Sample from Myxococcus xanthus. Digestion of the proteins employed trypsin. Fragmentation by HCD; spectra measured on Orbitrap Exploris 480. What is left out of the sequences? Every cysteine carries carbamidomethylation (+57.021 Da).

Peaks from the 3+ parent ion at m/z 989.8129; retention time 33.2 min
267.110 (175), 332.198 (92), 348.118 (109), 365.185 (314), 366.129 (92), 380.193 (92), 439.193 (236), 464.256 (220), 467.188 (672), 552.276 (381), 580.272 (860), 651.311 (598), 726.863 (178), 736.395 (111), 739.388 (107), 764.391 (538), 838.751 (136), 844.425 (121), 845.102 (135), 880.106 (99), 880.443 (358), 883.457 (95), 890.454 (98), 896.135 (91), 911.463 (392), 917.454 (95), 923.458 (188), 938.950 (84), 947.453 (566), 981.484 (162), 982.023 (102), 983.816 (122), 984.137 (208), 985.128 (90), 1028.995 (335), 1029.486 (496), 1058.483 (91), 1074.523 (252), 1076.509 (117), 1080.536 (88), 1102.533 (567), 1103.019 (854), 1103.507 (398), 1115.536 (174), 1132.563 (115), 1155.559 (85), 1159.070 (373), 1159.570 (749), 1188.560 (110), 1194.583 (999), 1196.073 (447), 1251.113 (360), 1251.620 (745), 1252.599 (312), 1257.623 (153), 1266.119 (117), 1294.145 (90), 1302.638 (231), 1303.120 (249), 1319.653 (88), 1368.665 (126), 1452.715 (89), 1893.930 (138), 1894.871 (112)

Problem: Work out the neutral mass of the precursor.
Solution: The calculation (m/z − 1.00728) × 3 returns 2966.417 Da.

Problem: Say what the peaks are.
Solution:
ion	m/z
internal-EH	267.110
internal-ALF	332.198
y3	365.185
internal-EHL	380.193
a4	439.193
y4	464.256
b4	467.188
a5	552.276
b5	580.272
b6	651.311
y12++	726.863
a7	736.395
y6	739.388
b7	764.391
y22+++	880.106
b8	911.463
y16-NH3++	938.950
y16++	947.453
parent-H2O+++	983.816
parent-NH3+++	984.137
y17++	1028.995
b18++	1058.483
b9	1074.523
y18++	1102.533
y19++	1159.070
y19++ isotope	1159.570
b20++	1188.560
y20++	1194.583
y21++	1251.113
y21++ isotope	1251.620
b21++	1252.599
y22++	1319.653
y12	1452.715
y16	1893.930

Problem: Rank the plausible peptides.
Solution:
* AEEHLALFYPQTDAERDELFQVMSK (0.99)